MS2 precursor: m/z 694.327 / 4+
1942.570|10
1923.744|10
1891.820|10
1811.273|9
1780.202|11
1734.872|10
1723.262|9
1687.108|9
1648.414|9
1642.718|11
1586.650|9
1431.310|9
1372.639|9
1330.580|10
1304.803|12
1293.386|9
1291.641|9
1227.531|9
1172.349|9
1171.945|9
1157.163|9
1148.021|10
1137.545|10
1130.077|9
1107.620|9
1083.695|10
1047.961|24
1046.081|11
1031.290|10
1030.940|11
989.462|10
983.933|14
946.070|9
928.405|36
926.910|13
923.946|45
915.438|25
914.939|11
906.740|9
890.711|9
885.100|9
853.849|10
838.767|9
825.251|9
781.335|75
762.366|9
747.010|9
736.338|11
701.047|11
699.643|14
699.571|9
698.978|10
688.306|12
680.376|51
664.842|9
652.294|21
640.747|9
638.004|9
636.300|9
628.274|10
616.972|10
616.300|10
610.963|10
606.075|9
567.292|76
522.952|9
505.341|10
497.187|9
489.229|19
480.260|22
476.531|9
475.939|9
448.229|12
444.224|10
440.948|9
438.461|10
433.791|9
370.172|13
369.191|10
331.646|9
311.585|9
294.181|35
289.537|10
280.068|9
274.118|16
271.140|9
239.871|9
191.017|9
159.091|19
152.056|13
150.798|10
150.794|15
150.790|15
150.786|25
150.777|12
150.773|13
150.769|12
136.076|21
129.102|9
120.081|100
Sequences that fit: {"KDGSTYEFPVNHTFNDNQISWFK": "99%"}
Modifications: none | Backbone bonds with an ion: 10 of 22 | Protein match: Aconitate hydratase, mitochondrial (CHLRE_01g042750v5, A0A2K3E7I5) | Organism: Chlamydomonas reinhardtii | Neutral mass: 2773.279 Da | Order not shown by the fragments: K1-T5, P9-D16, F22-K23
What each peak is: 294.181 = y2+ | 480.260 = y3+ | 567.292 = y4+ | 680.376 = y5+ | 923.946 = y15++ | 616.300 = y15+++ | 489.229 = b5+ | 652.294 = b6+ | 781.335 = b7+ | 928.405 = b8+ | 926.910 = b16++ | 983.933 = b17++ | 1047.961 = b18++ | 698.978 = b18+++ | 1148.021 = b20++ | 129.102 = y1-H2O+ | 914.939 = y15-H2O++ | 915.438 = y15-NH3++ | 370.172 = b4-H2O+ | 274.118 = internal-SW | 448.229 = internal-PVNH | 120.081 = imm(F) | 136.076 = imm(Y) | 159.091 = imm(W)

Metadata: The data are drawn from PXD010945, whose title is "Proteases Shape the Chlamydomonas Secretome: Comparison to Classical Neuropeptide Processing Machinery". The origin of the sample is Chlamydomonas reinhardtii. Sample conditions: material: soluble secretome of mating gametes; extract: SDS-PAGE gel slice, tryptic digest. The digesting enzyme was trypsin. The mass spectrometer used for acquisition was Orbitrap Fusion.